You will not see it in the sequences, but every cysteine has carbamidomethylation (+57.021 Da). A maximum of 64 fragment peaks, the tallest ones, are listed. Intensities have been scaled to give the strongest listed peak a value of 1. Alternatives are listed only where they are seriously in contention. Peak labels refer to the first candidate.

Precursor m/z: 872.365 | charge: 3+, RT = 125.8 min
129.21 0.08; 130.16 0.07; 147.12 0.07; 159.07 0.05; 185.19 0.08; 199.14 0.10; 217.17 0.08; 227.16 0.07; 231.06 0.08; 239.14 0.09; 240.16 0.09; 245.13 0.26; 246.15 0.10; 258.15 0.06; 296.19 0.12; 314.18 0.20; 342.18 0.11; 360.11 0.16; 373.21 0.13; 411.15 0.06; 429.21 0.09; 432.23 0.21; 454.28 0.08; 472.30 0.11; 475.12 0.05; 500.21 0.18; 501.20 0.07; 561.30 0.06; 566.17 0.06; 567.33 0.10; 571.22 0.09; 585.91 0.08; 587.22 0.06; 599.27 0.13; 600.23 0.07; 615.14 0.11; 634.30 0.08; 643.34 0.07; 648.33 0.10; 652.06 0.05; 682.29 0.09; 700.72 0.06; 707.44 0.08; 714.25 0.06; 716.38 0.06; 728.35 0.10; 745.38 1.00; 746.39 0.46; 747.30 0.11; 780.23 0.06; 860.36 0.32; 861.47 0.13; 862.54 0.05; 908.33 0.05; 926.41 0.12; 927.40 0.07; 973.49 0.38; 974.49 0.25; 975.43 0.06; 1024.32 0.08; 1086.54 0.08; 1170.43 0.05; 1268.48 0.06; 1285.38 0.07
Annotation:
m/z 129.21: b2 2+
m/z 147.12: y1
m/z 159.07: imm W
m/z 239.14: b2-H2O
m/z 246.15: y2
m/z 373.21: y6 2+
m/z 432.23: y3
m/z 472.30: b8-H3PO4 2+
m/z 561.30: y4
m/z 585.91: b9 2+
m/z 599.27: y10-H2O 2+
m/z 634.30: b10-H2O 2+
m/z 643.34: b10 2+
m/z 648.33: y5
m/z 652.06: b11-H3PO4 2+
m/z 682.29: b5
m/z 700.72: b11 2+
m/z 716.38: b12-H3PO4 2+
m/z 728.35: y6-NH3
m/z 745.38: y6
m/z 746.39: y6 iso1
m/z 780.23: b6-NH3
m/z 860.36: y7
m/z 861.47: y7 iso1
m/z 908.33: b7-H2O
m/z 926.41: b7
m/z 927.40: b7 iso1
m/z 973.49: y8
m/z 974.49: y8 iso1
m/z 1024.32: b8-NH3
m/z 1086.54: y9
m/z 1170.43: b9
m/z 1285.38: b10
Suggested sequence: QKES[Phospho]EDEDEDDEIIDPSEWVK (confident)
PTMs: phosphorylation on S4; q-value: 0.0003; Protein match: Maintenance of telomere capping protein 1 (MTC1, P47018); Species: Saccharomyces cerevisiae; Neutral mass: 2614.073 Da; Residues whose order the peaks leave open: Q1-K2, E3-E5, D6-E7, D8-E9

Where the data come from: The analysed material came from Saccharomyces cerevisiae. Digest: trypsin. Source instrument: Orbitrap Fusion Lumos. Fragment tolerance: 0.5 m/z.